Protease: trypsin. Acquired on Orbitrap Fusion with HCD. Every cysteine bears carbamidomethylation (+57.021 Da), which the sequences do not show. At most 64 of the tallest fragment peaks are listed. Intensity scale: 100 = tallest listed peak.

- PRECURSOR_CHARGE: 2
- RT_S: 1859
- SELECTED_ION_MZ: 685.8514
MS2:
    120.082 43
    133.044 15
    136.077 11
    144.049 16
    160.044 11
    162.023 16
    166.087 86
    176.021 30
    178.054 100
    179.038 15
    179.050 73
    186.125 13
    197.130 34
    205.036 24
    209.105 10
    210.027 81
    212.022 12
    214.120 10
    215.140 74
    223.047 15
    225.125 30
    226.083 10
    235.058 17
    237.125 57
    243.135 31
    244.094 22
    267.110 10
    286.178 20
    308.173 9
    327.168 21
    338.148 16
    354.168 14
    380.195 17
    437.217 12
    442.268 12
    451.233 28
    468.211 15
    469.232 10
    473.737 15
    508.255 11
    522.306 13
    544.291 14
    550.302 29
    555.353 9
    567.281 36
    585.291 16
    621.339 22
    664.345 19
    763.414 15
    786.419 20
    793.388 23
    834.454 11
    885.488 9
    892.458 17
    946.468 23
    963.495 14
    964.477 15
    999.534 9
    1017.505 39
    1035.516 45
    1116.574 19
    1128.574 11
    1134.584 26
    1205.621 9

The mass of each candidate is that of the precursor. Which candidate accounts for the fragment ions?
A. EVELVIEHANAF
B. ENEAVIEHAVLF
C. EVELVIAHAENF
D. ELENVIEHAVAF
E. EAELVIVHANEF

Selected: D, ELENVIEHAVAF. Ion matches (b and y): 5 for A, 4 for B, 3 for C, 14 for D and 3 for E.

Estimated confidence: confident
Peak identities: imm. F (120.082) | y1 (166.087) | internal NV-CO (186.125) | internal HA (209.105) | internal NV (214.120) | a2 (215.140) | b2-H2O (225.125) | internal EN-H2O (226.083) | y2 (237.125) | b2 (243.135) | internal EN (244.094) | internal EH (267.110) | internal HAV (308.173) | internal EHA (338.148) | b3-H2O (354.168) | internal IEH (380.195) | internal EHAV (437.217) | internal IEHA (451.233) | b4-H2O (468.211) | b8-H2O++ (473.737) | y5 (544.291) | b5-H2O (567.281) | b5 (585.291) | y11++ (621.339) | y7 (786.419) | y8 (885.488) | b8-H2O (946.468) | b8 (964.477) | y9 (999.534) | b9-H2O (1017.505) | b9 (1035.516) | b10-H2O (1116.574) | y10 (1128.574) | b10 (1134.584) | b11 (1205.621)